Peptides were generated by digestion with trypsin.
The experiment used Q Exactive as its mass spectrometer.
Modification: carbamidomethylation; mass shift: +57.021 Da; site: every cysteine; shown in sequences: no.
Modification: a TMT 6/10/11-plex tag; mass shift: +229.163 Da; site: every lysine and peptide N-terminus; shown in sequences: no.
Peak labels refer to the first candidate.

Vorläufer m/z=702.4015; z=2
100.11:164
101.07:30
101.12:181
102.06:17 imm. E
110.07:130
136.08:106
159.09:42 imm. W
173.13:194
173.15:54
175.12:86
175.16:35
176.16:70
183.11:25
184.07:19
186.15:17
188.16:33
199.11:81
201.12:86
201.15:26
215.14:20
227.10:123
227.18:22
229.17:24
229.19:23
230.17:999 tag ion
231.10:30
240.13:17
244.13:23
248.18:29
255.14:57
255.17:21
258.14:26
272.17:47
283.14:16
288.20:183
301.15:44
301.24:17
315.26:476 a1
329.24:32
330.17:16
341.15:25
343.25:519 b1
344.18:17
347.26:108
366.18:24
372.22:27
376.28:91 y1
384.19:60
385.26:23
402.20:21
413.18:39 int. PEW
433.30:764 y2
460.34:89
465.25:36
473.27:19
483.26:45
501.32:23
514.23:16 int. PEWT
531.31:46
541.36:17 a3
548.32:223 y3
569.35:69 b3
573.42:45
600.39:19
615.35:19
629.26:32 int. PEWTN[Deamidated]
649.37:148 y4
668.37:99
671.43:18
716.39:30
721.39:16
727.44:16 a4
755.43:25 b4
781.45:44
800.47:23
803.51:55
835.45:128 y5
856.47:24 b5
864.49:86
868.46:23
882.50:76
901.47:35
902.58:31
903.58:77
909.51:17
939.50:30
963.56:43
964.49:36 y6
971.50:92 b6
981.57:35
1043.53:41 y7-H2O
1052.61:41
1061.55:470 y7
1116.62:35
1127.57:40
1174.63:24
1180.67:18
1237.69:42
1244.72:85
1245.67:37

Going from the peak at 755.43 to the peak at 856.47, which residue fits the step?
They sit 101.04 apart, and that matches threonine (T) (residue mass 101.05).

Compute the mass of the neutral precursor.
In daltons, 1402.788, from (m/z − 1.00728) × 2.

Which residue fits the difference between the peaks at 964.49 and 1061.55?
Observed 97.06, residue mass 97.05, matched to proline (P).

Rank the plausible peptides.
IPEWTN[Deamidated]GK
Estimated confidence: 99%
Next best: n/a

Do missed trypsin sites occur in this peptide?
No, none.

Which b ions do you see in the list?
b1, b3, b4, b5 and b6.

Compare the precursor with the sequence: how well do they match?
By calculation the m/z is 702.4004, which means an error of +1.6 ppm.

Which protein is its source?
ATP-grasp domain-containing protein (G0X15_07115, A0A6G4J995), residues 139 to 146; number of other genes with the same peptide: 14.